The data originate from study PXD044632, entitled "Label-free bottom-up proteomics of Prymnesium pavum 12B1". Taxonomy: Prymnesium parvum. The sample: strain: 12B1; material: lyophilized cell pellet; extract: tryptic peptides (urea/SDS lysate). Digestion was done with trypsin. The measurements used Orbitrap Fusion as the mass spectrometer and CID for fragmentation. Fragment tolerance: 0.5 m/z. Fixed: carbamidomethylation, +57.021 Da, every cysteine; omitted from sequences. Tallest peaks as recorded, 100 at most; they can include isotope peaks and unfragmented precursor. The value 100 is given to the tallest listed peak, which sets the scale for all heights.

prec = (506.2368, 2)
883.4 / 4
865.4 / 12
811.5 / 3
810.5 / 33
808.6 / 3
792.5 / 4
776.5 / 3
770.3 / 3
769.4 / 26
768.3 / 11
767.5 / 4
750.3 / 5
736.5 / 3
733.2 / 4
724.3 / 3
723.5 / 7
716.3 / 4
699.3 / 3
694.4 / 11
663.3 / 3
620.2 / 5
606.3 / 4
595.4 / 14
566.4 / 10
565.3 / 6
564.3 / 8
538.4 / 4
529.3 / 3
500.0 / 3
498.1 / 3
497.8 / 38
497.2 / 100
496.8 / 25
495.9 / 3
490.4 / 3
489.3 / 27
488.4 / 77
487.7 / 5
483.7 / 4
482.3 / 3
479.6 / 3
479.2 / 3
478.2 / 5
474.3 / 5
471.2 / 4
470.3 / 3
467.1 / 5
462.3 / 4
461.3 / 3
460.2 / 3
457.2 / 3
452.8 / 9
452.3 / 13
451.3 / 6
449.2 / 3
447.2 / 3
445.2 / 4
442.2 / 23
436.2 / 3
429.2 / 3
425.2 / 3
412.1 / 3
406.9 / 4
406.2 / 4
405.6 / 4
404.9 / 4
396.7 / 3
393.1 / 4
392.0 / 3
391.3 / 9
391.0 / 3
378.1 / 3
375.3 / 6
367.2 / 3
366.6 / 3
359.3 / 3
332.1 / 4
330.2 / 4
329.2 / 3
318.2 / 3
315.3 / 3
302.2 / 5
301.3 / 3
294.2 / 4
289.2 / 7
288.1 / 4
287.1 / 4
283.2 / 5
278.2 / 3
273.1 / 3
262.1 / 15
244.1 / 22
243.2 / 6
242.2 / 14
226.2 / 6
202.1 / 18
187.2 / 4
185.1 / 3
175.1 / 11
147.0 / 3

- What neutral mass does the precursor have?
  The expression (m/z − 1.00728) × 2 evaluates to 1010.459 Da.

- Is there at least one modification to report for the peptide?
  No modification to report.

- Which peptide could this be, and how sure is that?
  SNSQGYIDK
How sure: near certain

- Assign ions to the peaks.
  * 262.1 = y2
* 375.3 = y3
* 538.4 = y4
* 595.4 = y5
* 723.5 = y6
* 810.5 = y7
* 202.1 = b2
* 474.3 = b5
* 750.3 = b7
* 865.4 = b8
* 244.1 = y2-H2O
* 792.5 = y7-H2O
* 185.1 = b2-NH3
* 457.2 = b5-NH3
* 497.2 = p-H2O++
* 724.3 = y6 isotope
* 811.5 = y7 isotope

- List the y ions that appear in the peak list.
  y2, y3, y4, y5, y6 and y7.

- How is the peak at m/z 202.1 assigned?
  m/z 202.1 is due to b2, that is, the first 2 residues (SN), charge 1+.